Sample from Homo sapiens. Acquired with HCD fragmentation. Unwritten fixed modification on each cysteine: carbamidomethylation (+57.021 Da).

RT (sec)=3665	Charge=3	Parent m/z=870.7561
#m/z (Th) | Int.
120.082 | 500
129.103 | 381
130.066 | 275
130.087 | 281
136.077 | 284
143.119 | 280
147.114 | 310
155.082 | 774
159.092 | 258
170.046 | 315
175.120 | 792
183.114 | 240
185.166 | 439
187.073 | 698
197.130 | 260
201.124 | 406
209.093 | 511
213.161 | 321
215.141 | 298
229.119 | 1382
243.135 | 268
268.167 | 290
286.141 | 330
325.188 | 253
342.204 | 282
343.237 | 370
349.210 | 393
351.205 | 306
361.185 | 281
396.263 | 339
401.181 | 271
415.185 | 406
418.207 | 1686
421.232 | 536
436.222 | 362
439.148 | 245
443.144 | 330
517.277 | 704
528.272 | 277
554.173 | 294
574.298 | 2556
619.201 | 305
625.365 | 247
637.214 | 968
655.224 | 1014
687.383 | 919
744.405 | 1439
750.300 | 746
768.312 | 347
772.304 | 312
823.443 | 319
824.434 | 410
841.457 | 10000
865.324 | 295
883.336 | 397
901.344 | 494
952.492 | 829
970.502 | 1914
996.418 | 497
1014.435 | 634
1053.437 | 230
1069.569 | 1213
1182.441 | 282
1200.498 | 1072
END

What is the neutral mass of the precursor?
2609.246 Da; that is (m/z − 1.00728) times 3.

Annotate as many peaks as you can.
175.120 y1
361.185 y3
418.207 y4
517.277 y5
574.298 y6
687.383 y7
744.405 y8
841.457 y9
421.232 y9(2+)
970.502 y10
1069.569 y11
901.344 b8
1014.435 b9
1200.498 b11
401.181 y4-17
823.443 y9-18
824.434 y9-17
952.492 y10-18
209.093 b2-18
439.148 b4-18
554.173 b5-18
655.224 b6-18
768.312 b7-18
883.336 b8-18
996.418 b9-18
1053.437 b10-18
155.082 PG internal
185.166 LV-28 internal
187.073 GE internal
197.130 TL-18 internal
201.124 LD-28 internal
213.161 LV internal
215.141 TL internal
229.119 LD internal
243.135 EL internal
268.167 PGL internal
286.141 DLG internal
325.188 PGLG internal
342.204 LDL internal
415.185 DLGE internal
443.144 PDDD internal

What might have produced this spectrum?
EPDDDTLDLGEVELVEPGLGVGGER, 99%

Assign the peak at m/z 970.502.
At m/z 970.502: y10, corresponding to the last 10 residues (EPGLGVGGER), charge 1+.